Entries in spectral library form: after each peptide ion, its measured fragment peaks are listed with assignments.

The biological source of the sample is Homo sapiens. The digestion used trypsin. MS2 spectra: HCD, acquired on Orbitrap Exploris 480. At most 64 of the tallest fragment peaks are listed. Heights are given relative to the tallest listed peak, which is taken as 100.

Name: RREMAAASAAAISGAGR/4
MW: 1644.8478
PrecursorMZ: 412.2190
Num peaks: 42
120.081 15
129.103 23
136.076 6
145.060 5 internal SG
147.113 9
157.133 6
158.093 8 y1-NH3
175.119 21 y1
201.124 5 internal IS
215.115 8 y2-NH3
228.460 38
228.491 11
230.998 6
232.141 9 y2
234.124 6
286.152 6 y3-NH3
291.190 5
303.177 8 y3
317.884 13
335.888 11
343.171 7 y4-NH3
353.548 6
360.199 31 y4
374.548 13
393.703 7 b7^2+
396.155 9
428.218 9 b8-H2O^2+
430.205 6 y5-NH3
437.222 35 b8^2+
447.232 96 y5
458.745 24
464.230 6 b9-NH3^2+
472.255 8
472.740 74 b9^2+
494.260 26
508.258 100 b10^2+
529.779 15
543.777 62 b11^2+
544.773 10
560.315 16 y6
1172.422 7
1340.112 5
Estimated confidence: very high